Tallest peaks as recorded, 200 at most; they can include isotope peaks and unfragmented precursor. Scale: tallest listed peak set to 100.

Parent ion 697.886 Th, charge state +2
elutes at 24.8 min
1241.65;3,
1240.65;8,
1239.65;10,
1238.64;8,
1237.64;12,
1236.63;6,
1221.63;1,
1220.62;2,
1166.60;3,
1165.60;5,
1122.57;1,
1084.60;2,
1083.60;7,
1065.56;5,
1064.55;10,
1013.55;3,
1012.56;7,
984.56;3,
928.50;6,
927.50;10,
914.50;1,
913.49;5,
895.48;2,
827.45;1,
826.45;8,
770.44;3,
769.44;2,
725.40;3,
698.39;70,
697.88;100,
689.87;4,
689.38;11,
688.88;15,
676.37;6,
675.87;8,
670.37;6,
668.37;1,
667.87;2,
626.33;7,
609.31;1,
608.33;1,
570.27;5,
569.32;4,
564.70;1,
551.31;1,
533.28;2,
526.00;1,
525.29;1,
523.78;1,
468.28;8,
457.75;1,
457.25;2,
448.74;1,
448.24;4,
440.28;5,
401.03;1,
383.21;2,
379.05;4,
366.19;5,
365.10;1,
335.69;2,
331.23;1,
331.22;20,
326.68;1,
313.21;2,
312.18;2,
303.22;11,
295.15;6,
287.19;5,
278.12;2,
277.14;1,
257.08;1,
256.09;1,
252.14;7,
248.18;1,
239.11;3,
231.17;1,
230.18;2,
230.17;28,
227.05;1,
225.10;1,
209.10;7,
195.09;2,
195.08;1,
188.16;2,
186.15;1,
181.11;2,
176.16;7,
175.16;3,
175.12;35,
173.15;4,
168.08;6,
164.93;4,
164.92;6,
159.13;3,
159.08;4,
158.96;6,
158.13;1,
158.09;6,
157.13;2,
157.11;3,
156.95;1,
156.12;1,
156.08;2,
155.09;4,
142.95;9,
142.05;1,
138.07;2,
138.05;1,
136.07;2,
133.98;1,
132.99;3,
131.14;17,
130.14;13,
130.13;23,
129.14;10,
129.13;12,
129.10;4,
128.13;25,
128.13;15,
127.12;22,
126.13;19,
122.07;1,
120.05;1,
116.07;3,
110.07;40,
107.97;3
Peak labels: 175.12 is y1; 312.18 is y2; 383.21 is y3; 626.33 is y6; 725.40 is y7; 826.45 is y8; 927.50 is y9; 1064.55 is y10; 331.22 is b1; 468.28 is b2; 569.32 is b3; 670.37 is b4; 769.44 is b5; 913.49 is b7; 457.25 is b7(2+); 1012.56 is b8; 1083.60 is b9; 157.11 is y1-18; 158.09 is y1-17; 295.15 is y2-17; 366.19 is y3-17; 609.31 is y6-17; 523.78 is y10-18(2+); 551.31 is b3-18; 895.48 is b7-18; 448.24 is b7-18(2+); 303.22 is a1; 440.28 is a2; 984.56 is a8; 688.88 is prec-18(2+); 697.88 is prec(2+); 181.11 is int AH-28; 209.10 is int AH; 239.11 is int HT; 110.07 is immonium H; 230.17 is whole tag; 126.13 is tag reporter; 127.12 is tag reporter; 128.13 is tag reporter; 128.13 is tag reporter; 129.13 is tag reporter; 129.14 is tag reporter; 130.13 is tag reporter; 130.14 is tag reporter; 131.14 is tag reporter; 231.17 is whole tag M+1; 448.74 is b7-18(2+) M+1; 457.75 is b7(2+) M+1; 689.38 is prec-18(2+) M+1; 698.39 is prec(2+) M+1; 827.45 is y8 M+1; 914.50 is b7 M+1; 928.50 is y9 M+1; 1013.55 is b8 M+1; 1065.56 is y10 M+1; 1084.60 is b9 M+1
Call: [TMT6plex]-THTTVSGVAHR
Confidence in the match: almost certain
Mods: a TMT 6/10/11-plex tag on the N-terminus; Molecular formula: C56[13C]4H100N19[15N]O18; Calculated mass: 1393.7629 Da; Intensity explained: 74%; Cleavages seen: 9 of 10; Protein: Propionyl-CoA carboxylase beta chain, mitochondrial (Pccb, Q99MN9); Species: Mus musculus

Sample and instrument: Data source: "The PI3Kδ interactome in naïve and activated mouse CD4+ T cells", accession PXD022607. Organism of origin: Mus musculus. Recorded for this sample: material: CD4+ T cell blasts; extract: streptavidin affinity purification; mixed: p110δ-AviTag vs control pull-down, unstimulated vs TCR-stimulated. Protein cleavage by trypsin. For these measurements the instrument was Q Exactive Plus and fragmentation was done by HCD.